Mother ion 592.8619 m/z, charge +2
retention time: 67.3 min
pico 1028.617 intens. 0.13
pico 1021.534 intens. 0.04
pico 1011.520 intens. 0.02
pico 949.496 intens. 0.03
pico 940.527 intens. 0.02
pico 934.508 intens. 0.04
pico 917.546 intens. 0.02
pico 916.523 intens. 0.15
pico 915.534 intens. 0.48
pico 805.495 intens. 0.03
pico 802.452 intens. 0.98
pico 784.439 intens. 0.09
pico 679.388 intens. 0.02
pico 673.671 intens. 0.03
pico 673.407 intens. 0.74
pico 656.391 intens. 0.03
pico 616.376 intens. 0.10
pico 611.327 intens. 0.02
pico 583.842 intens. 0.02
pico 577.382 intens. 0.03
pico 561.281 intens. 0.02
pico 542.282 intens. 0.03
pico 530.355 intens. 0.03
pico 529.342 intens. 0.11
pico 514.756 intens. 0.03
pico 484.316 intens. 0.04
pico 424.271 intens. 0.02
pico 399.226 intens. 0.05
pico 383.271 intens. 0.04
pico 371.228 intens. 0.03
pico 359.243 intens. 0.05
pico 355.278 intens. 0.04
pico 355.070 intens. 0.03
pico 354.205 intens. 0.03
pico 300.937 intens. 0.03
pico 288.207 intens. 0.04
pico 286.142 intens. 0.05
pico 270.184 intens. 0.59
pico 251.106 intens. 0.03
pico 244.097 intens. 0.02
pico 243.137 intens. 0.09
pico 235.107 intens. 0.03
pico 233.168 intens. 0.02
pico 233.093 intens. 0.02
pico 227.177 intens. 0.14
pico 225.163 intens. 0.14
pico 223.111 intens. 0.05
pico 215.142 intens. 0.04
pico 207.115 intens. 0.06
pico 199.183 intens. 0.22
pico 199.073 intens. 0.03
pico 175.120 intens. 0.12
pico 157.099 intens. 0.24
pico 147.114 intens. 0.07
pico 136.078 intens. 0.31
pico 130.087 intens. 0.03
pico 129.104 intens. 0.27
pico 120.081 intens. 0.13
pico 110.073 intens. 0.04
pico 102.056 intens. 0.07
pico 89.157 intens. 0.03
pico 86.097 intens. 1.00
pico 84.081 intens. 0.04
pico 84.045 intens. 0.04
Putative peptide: GVLLEGSGLALR (0.99)
Error: +14.1 ppm
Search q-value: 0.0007
Observed mass: 1183.709 Da
Annotated peaks: 175.12 y1, 288.21 y2, 359.24 y3, 529.34 y5, 616.38 y6, 673.41 y7, 802.45 y8, 915.53 y9, 1028.62 y10, 157.10 b2, 270.18 b3, 383.27 b4, 656.39 y7-NH3, 784.44 y8-H2O, 129.10 a2, 199.18 internal LL-CO, 215.14 internal LE-CO, 227.18 internal LL, 243.14 internal LE, 84.05 E-H2O immonium, 86.10 L/I immonium, 102.06 E immonium

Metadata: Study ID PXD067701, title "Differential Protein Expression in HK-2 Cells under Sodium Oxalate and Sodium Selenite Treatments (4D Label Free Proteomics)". The sample was sourced from Homo sapiens. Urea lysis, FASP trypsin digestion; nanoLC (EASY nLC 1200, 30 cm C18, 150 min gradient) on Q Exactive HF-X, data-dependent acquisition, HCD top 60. The peptides result from digestion with trypsin. These are HCD spectra.